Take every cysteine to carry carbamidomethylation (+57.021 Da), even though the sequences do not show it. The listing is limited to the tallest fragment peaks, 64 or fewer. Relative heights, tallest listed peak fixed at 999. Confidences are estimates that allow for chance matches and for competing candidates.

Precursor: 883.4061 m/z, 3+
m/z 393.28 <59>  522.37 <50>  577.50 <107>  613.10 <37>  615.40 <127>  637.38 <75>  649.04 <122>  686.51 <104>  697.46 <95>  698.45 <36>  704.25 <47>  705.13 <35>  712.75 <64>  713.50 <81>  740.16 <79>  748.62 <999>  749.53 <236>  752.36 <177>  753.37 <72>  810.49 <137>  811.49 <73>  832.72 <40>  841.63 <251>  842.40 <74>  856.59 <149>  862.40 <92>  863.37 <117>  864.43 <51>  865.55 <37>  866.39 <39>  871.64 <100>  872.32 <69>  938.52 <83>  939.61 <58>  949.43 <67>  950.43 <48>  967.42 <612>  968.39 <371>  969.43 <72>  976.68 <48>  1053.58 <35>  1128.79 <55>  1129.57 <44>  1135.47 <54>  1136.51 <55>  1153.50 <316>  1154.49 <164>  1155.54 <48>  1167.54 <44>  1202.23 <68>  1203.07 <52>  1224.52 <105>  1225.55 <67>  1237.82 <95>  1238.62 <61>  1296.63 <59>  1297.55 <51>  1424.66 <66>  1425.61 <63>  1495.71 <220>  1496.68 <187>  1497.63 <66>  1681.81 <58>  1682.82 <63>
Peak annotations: 393.28 y3+ +FAR, 522.37 y4+ +E, 637.38 y5+ +D, 752.36 y6+ +D, 967.42 y8+ +SQ, 1153.50 y9+ +W, 577.50 y9++, 1224.52 y10+ +A, 976.68 y16++, 697.46 b6+, 810.49 b7+ +I, 938.52 b8+ +Q, 1053.58 b9+ +D, 1167.54 b10+ +N, 1296.63 b11+ +E, 649.04 b11++, 1424.66 b12+ +Q, 1495.71 b13+ +A, 748.62 b13++, 1681.81 b14+ +W, 841.63 b14++, 1202.23 b20++, 1237.82 b21++ +A, 862.40 y7-H2O+, 863.37 y7-NH3+, 1135.47 y9-H2O+, 1136.51 y9-NH3+, 698.45 b6+ M+1, 753.37 y6+ M+1, 811.49 b7+ M+1, 864.43 y7-NH3+ M+1, 939.61 b8+ M+1, 968.39 y8+ M+1, 1154.49 y9+ M+1, 1225.55 y10+ M+1, 1297.55 b11+ M+1, 1425.61 b12+ M+1, 1496.68 b13+ M+1, 1682.82 b14+ M+1
Top hit: FPQPQVIQDNEQAWSQDDEFAR
Match probability: 0.99
Alternative assignments: n/a
Error: +1.0 ppm; Cleavages seen: 15 of 21; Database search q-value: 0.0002; Organism: Ceratopteris richardii; Precursor neutral mass: 2647.196 Da; Stretches of unproven order: F1-V6, S15-Q16

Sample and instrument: The sample was prepared from Ceratopteris richardii. Native protein complexes of fern (Ceratopteris richardii) frond extract were separated by size exclusion chromatography to profile co-fractionating proteins. Runs are consecutive fractions of a single separation, with no treatment comparison. Sample conditions: run type: fraction series; material: frond extract; extract: native extract, size exclusion chromatography. The enzyme used for digestion was trypsin. The mass spectrometer used for acquisition was Orbitrap Fusion. Fragment m/z values are accurate only to about 0.5.